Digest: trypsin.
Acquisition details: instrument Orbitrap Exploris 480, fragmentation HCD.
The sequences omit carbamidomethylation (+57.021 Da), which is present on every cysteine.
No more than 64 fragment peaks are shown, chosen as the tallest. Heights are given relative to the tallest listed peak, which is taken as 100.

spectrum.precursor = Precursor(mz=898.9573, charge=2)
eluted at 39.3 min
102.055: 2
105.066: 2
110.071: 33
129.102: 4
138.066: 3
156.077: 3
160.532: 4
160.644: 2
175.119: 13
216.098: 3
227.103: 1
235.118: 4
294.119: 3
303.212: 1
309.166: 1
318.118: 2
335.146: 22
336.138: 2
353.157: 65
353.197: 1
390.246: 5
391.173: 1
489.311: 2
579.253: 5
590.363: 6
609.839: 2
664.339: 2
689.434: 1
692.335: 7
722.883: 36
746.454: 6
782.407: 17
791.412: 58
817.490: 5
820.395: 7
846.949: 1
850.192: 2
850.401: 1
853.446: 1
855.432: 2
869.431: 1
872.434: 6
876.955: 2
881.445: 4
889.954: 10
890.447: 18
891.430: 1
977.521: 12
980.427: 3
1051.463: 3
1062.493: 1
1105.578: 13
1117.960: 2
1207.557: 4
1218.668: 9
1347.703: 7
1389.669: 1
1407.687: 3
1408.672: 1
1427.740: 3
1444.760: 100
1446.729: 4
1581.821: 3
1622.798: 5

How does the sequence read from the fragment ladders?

Precursor record: m/z 898.9573 | charge 2+ | neutral mass 1795.900 Da.

Start at 19.018 (water plus a proton) and follow the y series from the C-terminus:
y1 175.119: +156.101 = R
y2 303.212: +128.093 = K
y3 390.246: +87.034 = S
y4 489.311: +99.065 = V
y5 590.363: +101.052 = T
y6 689.434: +99.071 = V
y7 746.454: +57.020 = G
y8 817.490: +71.036 = A
y9 977.521: +160.031 = C(+57.02)
y10 1105.578: +128.057 = Q
y11 1218.668: +113.090 = L/I
y12 1347.703: +129.035 = E
y13 1444.760: +97.057 = P
y14 1581.821: +137.061 = H
Last y ion to MH+: 215.09 = a gap that fits N + T, or Q + S (order open)

From the N-terminus, the b series, with one proton (1.007) as its origin:
b2 216.098: +215.091 = a gap that fits N + T, or Q + S (order open)
b3 353.157: +137.059 = H
b5 579.253: +226.096 = a gap that fits E + P (order open)
b6 692.335: +113.082 = L/I
b7 820.395: +128.060 = Q
b8 980.427: +160.032 = C(+57.02)
b9 1051.463: +71.036 = A
b? 1207.557: +156.094 = a gap that fits R, or G + V (order open)
b? 1622.798: +415.241 = an unread stretch
Between the last b ion and the whole peptide (MH+ - H2O): 156.10 = R

Reading, N- to C-terminus: [gap 215.091]HPELQCAGVTVSKR (unresolved stretches are given as masses). Any L could be I.

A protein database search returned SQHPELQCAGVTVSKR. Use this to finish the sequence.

SQ weighs 215.091, for the gap of 215.091.
Total: 1795.900 Da calculated, 1795.900 Da from the precursor.

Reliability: almost certain
Fragment ions: E immonium (102.055) | H immonium (110.071) | y1+ (175.119) | b2+ (216.098) | int. PE (227.103) | int. HP (235.118) | y2+ (303.212) | b3-H2O+ (335.146) | b3+ (353.157) | y3+ (390.246) | y4+ (489.311) | b5+ (579.253) | y5+ (590.363) | y11++ (609.839) | a6+ (664.339) | y6+ (689.434) | b6+ (692.335) | y13++ (722.883) | y7+ (746.454) | y14-H2O++ (782.407) | y14++ (791.412) | y8+ (817.490) | b7+ (820.395) | precursor-H2O++ (889.954) | precursor-NH3++ (890.447) | y9+ (977.521) | b8+ (980.427) | b9+ (1051.463) | y10+ (1105.578) | b11+ (1207.557) | y11+ (1218.668) | y12+ (1347.703) | b13-H2O+ (1389.669) | y13-NH3+ (1427.740) | y13+ (1444.760) | y14+ (1581.821) | b15+ (1622.798)